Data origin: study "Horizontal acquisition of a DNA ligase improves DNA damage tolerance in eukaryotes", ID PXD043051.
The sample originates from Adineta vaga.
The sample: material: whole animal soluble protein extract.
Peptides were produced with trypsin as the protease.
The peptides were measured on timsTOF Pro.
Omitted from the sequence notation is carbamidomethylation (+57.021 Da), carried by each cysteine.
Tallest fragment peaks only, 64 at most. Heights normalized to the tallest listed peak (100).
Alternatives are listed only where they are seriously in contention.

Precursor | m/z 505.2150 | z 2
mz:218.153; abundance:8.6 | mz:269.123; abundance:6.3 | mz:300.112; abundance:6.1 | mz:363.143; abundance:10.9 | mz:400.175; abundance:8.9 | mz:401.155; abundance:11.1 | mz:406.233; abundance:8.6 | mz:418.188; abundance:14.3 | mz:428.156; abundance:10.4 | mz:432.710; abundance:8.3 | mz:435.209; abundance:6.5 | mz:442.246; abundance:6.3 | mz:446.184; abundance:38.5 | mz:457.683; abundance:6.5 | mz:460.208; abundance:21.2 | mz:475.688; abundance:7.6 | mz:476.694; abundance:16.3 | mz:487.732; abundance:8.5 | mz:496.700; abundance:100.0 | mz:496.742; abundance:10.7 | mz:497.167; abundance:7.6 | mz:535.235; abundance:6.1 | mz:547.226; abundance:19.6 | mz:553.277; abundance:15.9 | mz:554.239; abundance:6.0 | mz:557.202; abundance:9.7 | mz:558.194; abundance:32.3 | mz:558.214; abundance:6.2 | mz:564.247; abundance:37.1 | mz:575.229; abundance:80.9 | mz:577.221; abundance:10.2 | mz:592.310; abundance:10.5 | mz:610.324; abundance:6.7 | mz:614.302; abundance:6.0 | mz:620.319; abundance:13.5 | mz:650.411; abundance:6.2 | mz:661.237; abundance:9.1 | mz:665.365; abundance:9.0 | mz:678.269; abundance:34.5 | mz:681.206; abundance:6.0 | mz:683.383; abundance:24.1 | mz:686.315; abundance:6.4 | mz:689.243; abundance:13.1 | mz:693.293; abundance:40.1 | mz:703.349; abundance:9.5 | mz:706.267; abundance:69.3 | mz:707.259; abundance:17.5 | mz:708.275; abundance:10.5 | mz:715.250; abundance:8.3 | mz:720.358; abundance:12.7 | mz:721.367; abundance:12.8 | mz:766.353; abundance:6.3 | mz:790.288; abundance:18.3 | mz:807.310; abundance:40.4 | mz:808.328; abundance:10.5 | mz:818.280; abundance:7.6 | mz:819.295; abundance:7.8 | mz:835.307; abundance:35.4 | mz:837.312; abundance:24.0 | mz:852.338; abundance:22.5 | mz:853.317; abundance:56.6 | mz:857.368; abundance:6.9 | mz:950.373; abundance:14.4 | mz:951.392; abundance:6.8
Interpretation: RCEEMER, secure, 99%
Molecular formula: C37H64N14O15S2; Calculated monoisotopic mass: 1008.4117 Da; Backbone bonds with an ion: 6 of 6; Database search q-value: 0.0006; Observed mass: 1008.415 Da; Order not fixed by the main ion series: none
Fragment matches: 496.700: precursor-NH3++, 575.229: b(4), 706.267: b(5), 853.317: y(6), 693.293: y(5), 446.184: b(3), 564.247: y(4), 835.307: b(6), 678.269: a(5), 558.194: b(4)-NH3, 547.226: y(4)-NH3, 418.188: a(3), 689.243: b(5)-NH3, 818.280: b(6)-NH3, 435.209: y(3), 300.112: b(2)-NH3